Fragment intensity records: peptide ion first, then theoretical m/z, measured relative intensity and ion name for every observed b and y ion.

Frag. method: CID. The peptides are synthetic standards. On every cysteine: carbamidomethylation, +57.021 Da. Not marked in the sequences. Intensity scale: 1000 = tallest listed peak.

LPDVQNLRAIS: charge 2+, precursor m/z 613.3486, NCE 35
560.827 [1000] "b10(2+)"
556.807 [670] "y10(2+)"
504.285 [590] "b9(2+)"
801.458 [240] "y7"
1007.563 [160] "b9"
1015.553 [130] "y9"
673.399 [120] "y6"
446.272 [100] "y4"
508.280 [90] "y9(2+)"
553.298 [80] "b5"
900.526 [80] "y8"
559.356 [70] "y5"
326.171 [60] "b3"
425.239 [60] "b4"
468.767 [60] "b8(2+)"
936.526 [50] "b8"
780.425 [40] "b7"
1112.606 [40] "y10"
219.134 [30] "y2"
667.341 [30] "b6"
211.144 [20] "b2"
450.767 [20] "y8(2+)"
1120.647 [20] "b10"
401.233 [10] "y7(2+)"

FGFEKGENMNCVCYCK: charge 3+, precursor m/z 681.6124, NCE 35
630.237 [1000] "y4"
729.306 [700] "y5"
889.336 [540] "y6"
919.870 [530] "y14(2+)"
657.766 [450] "b11(2+)"
948.381 [450] "y15(2+)"
1003.379 [340] "y7"
470.207 [300] "y3"
502.193 [260] "y7(2+)"
846.336 [240] "y13(2+)"
624.735 [210] "y9(2+)"
577.750 [190] "b10(2+)"
567.714 [180] "y8(2+)"
707.300 [180] "b12(2+)"
307.143 [170] "y2"
787.315 [170] "b13(2+)"
909.410 [170] "b8"
1040.451 [160] "b9"
520.729 [150] "b9(2+)"
445.172 [130] "y6(2+)"
868.847 [120] "b14(2+)"
481.208 [110] "b4"
795.367 [110] "b7"
717.767 [90] "y11(2+)"
781.815 [90] "y12(2+)"
455.209 [80] "b8(2+)"
609.303 [70] "b5"
315.622 [50] "y4(2+)"
352.166 [50] "b3"
689.256 [50] "y10(2+)"
205.097 [40] "b2"
1154.494 [40] "b10"
365.157 [30] "y5(2+)"
666.325 [30] "b6"
1134.420 [30] "y8"
1314.524 [20] "b11"
1413.593 [10] "b12"

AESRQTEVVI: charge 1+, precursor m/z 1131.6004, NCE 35
931.521 [1000] "y8"
802.369 [160] "b7"
1000.506 [110] "b9"
901.437 [70] "b8"
444.220 [30] "b4"
673.326 [20] "b6"
572.279 [10] "b5"
844.489 [10] "y7"

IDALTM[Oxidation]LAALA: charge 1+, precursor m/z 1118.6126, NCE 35
1029.565 [1000] "b10"
916.481 [660] "b9"
845.444 [120] "b8"
774.407 [40] "b7"
661.323 [20] "b6"

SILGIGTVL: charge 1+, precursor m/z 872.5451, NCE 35
741.451 [1000] "b8"
672.429 [229] "y7"
642.382 [188] "b7"
541.334 [146] "b6"
559.345 [125] "y6"
484.313 [104] "b5"
371.229 [42] "b4"
502.324 [42] "y5"